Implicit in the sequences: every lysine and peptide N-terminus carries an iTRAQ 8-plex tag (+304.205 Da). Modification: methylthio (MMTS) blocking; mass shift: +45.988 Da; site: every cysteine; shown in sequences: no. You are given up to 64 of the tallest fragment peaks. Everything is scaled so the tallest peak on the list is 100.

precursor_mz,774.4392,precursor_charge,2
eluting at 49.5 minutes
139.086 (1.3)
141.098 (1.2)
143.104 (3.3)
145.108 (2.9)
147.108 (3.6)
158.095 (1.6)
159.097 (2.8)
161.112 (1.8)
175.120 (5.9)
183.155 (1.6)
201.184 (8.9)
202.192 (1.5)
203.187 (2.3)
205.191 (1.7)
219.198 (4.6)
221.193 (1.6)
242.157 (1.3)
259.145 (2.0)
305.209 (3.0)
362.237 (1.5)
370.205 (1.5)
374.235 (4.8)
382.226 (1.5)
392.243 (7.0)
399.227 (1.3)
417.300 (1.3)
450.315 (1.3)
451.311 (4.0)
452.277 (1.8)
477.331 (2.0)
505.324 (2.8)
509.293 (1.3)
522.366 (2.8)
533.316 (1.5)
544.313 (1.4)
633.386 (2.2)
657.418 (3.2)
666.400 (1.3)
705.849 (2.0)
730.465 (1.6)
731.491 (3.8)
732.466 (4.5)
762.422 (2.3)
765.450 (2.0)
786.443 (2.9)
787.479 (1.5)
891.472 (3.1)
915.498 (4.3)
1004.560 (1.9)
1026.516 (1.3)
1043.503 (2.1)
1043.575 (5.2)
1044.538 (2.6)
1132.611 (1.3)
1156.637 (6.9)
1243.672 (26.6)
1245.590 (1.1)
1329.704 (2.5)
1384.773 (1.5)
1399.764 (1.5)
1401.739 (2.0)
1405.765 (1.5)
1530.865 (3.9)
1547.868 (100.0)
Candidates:
1. SIQEELQQLR - high
Elemental formula: C59[13C]7H114N19[15N]O22
Monoisotopic mass: 1546.8622 Da
Intensity explained: 62%
Cleavages seen: 8 of 9
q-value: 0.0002
Protein match: Plectin (PLEC, Q15149)
Location: 1554-1563
Taxon: Homo sapiens
Observed mass: 1546.864 Da
Order taken from the database: Q8-L9
Fragment matches:
158.095 y(1)-NH3
175.120 y(1)
305.209 tag ion
370.205 int. LQQ
392.243 b(1)
477.331 a(2)
505.324 b(2)
544.313 y(4)
633.386 b(3)
762.422 b(4)
786.443 y(6)
891.472 b(5)
915.498 y(7)
1004.560 b(6)
1026.516 y(8)-NH3
1132.611 b(7)
1156.637 y(9)
1243.672 b(8)-NH3
1547.868 p

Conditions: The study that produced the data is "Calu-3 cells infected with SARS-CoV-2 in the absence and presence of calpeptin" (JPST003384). Sample origin: Homo sapiens. The study examines how the proteome of the human lung adenocarcinoma cell line Calu-3 changes on SARS-CoV-2 infection. Infection was done with and without calpeptin, a cysteine protease inhibitor that acts on the viral protease Mpro and on host cathepsin L and calpain. Each sample was fractionated, apparently by cation exchange, and the fractions were analysed by LC-MS/MS. Recorded for this sample: strain: Calu-3; material: cells. Protein digestion was performed with trypsin. The mass spectrometer used for acquisition was TripleTOF 5600.